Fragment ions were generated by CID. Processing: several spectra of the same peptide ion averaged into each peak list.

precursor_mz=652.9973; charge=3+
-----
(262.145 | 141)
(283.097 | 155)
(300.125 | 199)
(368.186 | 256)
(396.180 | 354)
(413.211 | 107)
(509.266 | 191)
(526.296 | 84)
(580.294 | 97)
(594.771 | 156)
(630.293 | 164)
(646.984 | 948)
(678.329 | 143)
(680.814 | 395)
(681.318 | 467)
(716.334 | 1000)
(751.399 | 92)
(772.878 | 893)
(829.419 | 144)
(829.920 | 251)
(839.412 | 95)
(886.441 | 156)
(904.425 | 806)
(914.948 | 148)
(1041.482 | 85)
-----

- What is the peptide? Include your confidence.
  QGNILATAFHPELTSDSR
Assignment confidence: 99%
Also possible: none close

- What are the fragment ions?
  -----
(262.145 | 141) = y2
(283.097 | 155) = b3-NH3
(300.125 | 199) = b3
(368.186 | 256) = unknown
(396.180 | 354) = b4-NH3
(413.211 | 107) = b4
(509.266 | 191) = b5-NH3
(526.296 | 84) = b5
(580.294 | 97) = b6-NH3
(594.771 | 156) = y10^2+
(630.293 | 164) = y11^2+
(646.984 | 948) = prec-H2O^3+
(678.329 | 143) = y6
(680.814 | 395) = y12^2+
(681.318 | 467) = y12^2+ M+1
(716.334 | 1000) = y13^2+
(751.399 | 92) = b8-H2O
(772.878 | 893) = y14^2+
(829.419 | 144) = y15^2+
(829.920 | 251) = y15^2+ M+1
(839.412 | 95) = b16-H2O^2+
(886.441 | 156) = y16^2+
(904.425 | 806) = y8
(914.948 | 148) = y17^2+
(1041.482 | 85) = y9
-----

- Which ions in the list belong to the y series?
  y2, y6, y8, y9, y10, y11, y12, y13, y14, y15, y16 and y17.